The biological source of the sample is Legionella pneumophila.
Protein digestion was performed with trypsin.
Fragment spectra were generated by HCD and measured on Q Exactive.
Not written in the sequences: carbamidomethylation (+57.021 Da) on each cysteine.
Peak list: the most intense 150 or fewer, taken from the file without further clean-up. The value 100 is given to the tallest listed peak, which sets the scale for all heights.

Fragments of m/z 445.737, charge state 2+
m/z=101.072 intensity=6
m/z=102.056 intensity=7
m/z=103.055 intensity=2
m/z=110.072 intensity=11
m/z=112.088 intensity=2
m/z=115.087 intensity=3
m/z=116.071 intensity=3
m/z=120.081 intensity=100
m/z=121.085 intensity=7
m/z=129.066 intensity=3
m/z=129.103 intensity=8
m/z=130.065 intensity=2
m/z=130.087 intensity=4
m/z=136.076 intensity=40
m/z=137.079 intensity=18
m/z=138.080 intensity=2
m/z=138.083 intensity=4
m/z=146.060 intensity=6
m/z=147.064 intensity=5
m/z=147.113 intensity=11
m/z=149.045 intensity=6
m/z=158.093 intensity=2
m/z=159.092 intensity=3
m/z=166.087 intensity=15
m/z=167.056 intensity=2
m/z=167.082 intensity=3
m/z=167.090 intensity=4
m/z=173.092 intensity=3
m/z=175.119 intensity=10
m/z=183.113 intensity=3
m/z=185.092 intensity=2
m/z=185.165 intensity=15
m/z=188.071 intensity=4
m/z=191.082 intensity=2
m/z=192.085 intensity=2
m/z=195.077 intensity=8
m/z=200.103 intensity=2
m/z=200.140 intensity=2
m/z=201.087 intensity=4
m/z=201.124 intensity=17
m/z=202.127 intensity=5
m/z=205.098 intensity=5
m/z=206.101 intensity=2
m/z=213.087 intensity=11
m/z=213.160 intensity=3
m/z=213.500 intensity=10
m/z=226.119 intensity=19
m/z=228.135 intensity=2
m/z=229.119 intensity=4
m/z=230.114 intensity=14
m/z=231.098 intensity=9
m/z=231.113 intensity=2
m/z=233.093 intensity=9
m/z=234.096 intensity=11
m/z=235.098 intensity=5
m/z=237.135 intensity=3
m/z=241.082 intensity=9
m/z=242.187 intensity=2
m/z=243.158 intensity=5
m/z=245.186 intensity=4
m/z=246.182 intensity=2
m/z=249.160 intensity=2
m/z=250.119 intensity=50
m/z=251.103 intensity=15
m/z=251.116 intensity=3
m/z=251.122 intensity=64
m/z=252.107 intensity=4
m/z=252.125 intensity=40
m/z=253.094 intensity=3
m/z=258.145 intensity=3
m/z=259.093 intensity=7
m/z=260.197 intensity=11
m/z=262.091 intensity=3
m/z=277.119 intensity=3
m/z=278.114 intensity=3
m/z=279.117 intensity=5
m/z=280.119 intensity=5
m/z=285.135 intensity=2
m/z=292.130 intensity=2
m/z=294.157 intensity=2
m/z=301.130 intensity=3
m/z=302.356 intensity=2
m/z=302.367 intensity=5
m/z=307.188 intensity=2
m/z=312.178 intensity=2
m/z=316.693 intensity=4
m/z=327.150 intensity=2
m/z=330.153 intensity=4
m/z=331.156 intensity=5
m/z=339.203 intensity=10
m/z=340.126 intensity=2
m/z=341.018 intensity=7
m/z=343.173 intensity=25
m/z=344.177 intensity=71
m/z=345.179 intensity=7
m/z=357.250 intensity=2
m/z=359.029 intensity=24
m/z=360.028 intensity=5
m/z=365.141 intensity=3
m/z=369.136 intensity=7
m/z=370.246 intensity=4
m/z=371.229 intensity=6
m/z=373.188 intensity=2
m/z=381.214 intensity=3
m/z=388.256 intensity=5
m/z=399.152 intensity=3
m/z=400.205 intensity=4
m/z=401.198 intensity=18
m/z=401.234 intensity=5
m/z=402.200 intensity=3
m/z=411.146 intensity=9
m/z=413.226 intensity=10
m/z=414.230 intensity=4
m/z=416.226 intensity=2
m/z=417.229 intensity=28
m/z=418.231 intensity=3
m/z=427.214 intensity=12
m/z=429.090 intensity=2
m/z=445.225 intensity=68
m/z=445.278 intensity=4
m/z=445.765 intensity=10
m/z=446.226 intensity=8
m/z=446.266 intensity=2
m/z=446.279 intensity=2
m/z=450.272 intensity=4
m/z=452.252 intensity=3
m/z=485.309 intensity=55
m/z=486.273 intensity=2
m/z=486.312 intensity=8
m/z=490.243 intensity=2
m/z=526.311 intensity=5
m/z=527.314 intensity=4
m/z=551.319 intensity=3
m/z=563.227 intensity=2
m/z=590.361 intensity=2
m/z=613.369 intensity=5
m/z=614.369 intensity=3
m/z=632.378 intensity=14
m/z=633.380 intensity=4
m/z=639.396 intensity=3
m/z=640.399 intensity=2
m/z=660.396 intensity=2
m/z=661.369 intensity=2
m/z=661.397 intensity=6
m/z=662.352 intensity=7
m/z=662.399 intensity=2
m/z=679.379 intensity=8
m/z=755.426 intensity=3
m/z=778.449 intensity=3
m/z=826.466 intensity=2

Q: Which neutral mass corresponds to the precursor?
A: 889.459 Da [(m/z − 1.00728) × 2].

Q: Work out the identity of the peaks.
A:
- 147.113: y1
- 260.197: y2
- 388.256: y3
- 485.309: y4
- 243.158: y4++
- 632.378: y5
- 316.693: y5++
- 381.214: y6++
- 259.093: b2
- 129.103: y1-H2O
- 130.087: y1-NH3
- 242.187: y2-H2O
- 370.246: y3-H2O
- 371.229: y3-NH3
- 241.082: b2-H2O
- 102.056: a1
- 231.098: a2
- 339.203: int. PQL
- 373.188: int. FPQ
- 486.273: int. FPQL
- 101.072: imm Q
- 120.081: imm F
- 121.085: imm F 13C
- 486.312: y4 13C
- 633.380: y5 13C

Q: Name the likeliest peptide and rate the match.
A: EEFPQLK (secure, 99%)

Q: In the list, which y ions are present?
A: y1, y2, y3, y4, y5 and y6.

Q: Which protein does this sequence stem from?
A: Monovalent cation-H antiporter-2, CPA2 family (kefC_2, A0A378K8S9), residues 499 to 505; number of other genes with the same peptide: 4.

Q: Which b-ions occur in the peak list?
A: b2.